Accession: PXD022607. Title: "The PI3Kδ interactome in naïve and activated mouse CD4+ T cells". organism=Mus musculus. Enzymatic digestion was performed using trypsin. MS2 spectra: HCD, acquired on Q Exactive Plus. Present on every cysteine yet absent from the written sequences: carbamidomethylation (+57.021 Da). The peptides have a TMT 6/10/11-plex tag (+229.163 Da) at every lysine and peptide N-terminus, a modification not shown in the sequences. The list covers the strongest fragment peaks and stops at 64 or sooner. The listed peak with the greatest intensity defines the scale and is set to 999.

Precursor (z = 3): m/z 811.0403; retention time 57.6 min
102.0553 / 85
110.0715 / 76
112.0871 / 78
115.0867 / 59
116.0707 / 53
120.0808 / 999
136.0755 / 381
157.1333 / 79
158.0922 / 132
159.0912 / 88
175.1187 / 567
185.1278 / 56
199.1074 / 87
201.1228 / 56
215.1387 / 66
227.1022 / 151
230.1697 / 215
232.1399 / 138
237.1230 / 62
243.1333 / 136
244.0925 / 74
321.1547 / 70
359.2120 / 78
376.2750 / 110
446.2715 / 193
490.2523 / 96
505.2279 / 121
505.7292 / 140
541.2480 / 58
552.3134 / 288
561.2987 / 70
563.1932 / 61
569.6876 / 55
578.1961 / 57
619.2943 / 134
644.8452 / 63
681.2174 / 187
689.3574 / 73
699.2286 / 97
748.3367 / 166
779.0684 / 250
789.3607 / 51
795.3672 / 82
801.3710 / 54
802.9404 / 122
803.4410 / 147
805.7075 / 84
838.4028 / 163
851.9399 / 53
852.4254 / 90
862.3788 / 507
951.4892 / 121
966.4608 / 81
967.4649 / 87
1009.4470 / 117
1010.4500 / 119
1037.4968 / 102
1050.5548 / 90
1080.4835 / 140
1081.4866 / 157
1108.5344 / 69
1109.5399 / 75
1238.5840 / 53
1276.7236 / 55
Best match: EMEENFALEAANYEDTIGR
Chance of being right: 99%
Calculated monoisotopic mass: 2430.1212 Da
Mass error: -9.1 ppm
Matched intensity: 55%
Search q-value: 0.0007
From protein: Vimentin (Vim, Q3TFD9)
Position in protein: 346-364
Protein's organism: Mus musculus
Measured neutral mass: 2430.099 Da
Stretches of unproven order: L8-E14, T16-I17
Fragment matches: 102.0553 is Imm-E | 112.0871 is Imm-R-NH3 | 120.0808 is Imm-F | 136.0755 is Imm-Y | 157.1333 is internal-AL-CO | 158.0922 is y_1-NH3 | 175.1187 is y_1 | 185.1278 is internal-AL | 215.1387 is internal-TI | 230.1697 is whole tag | 232.1399 is y_2 | 243.1333 is internal-LE | 244.0925 is internal-EN | 359.2120 is b_1 | 446.2715 is y_4 | 490.2523 is b_2 | 561.2987 is y_5 | 619.2943 is b_3 | 748.3367 is b_4 | 862.3788 is b_5 | 1009.4470 is b_6 | 1010.4500 is b_6 13C | 1080.4835 is b_7 | 1081.4866 is b_7 13C